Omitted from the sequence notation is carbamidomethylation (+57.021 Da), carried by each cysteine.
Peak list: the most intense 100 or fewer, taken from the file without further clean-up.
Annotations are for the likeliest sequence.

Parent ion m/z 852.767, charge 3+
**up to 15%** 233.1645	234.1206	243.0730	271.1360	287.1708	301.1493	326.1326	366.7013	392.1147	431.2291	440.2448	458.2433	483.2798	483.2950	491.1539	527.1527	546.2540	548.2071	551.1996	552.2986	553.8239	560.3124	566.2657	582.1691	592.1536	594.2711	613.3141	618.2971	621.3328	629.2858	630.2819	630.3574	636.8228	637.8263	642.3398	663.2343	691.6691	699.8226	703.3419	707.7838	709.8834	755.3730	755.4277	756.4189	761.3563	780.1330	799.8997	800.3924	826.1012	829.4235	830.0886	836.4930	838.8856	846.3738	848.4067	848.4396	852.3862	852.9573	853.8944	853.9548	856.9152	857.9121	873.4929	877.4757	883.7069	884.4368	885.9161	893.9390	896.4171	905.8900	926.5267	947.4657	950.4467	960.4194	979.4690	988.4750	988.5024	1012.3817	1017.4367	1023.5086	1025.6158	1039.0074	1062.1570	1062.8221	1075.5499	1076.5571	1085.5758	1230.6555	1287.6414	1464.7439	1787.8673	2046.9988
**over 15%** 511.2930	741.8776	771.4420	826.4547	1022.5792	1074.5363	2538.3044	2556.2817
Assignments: y5 (642.3398), y6 (755.4277), y7 (826.4547), y9 (1022.5792), y13^2 (741.8776), y18^2 (1023.5086), b6 (511.2930), b8 (771.4420), b11 (1074.5363), y13-18 (1464.7439), y13-64^2 (709.8834), y16-18^2 (884.4368), a6 (483.2950), p (2556.2817)
Candidate sequences:
* APGTAIFLTSDPDM(ox)TPVALMHNLK: 90%
Modified residues: oxidation on M14
Matched intensity: 47%
Cleavages seen: 7 of 23
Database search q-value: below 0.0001
From protein: Probable potassium transport system protein Kup (kup, B8GXM1)
Residues: 516-539
Species: Caulobacter vibrioides
Measured neutral mass: 2555.279 Da
Order not shown by the fragments: A1-I6, F7-L8, T9-D11, P12-T15, P16-V17, M20-K24

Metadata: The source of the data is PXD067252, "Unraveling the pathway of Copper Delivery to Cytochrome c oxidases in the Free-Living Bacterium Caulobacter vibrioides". The sample originates from Caulobacter vibrioides NA1000. Recorded for this sample: strain: NA1000; material: whole cells. The sample was digested using trypsin. MS instrument: timsTOF Pro.